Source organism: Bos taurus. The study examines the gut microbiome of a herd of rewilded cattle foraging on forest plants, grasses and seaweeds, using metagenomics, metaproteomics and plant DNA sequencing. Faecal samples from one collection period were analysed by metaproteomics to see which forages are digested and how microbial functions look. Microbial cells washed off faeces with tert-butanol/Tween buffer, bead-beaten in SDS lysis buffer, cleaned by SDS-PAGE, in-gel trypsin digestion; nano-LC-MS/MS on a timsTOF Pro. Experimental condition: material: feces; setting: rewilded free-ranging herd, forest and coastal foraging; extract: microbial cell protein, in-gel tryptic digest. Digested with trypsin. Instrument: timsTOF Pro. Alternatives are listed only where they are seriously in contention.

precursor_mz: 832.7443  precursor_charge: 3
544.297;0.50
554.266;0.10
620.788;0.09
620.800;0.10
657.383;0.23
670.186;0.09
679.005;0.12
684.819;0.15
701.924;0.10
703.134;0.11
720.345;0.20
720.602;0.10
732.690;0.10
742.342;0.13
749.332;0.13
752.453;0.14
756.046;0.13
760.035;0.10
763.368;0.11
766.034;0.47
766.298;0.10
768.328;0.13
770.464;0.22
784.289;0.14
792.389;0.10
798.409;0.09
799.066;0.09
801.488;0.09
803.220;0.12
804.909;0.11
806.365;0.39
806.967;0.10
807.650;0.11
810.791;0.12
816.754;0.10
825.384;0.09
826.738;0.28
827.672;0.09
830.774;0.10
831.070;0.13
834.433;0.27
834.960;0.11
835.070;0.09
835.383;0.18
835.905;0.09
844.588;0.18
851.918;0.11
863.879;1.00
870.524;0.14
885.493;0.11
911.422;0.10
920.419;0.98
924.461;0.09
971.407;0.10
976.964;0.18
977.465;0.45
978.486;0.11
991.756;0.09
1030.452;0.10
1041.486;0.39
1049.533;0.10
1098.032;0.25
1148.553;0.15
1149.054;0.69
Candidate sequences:
  TVTLELLDN[+0.9840]GAGADATKDDGIYSR, 80%
Peak identities: 825.384: y7, 620.800: y11(2+), 684.819: y13(2+) +GA, 720.345: y14(2+) +A, 806.365: y16(2+) +N[+0.9840]G, 863.879: y17(2+) +D, 920.419: y18(2+) +L, 976.964: y19(2+) +L, 1041.486: y20(2+) +E, 1098.032: y21(2+) +L, 1148.553: y22(2+) +T, 766.034: y22(3+), 544.297: b5, 657.383: b6 +L, 770.464: b7 +L, 885.493: b8 +D, 911.422: y18-18(2+), 752.453: b7-18, 826.738: parent-18(3+)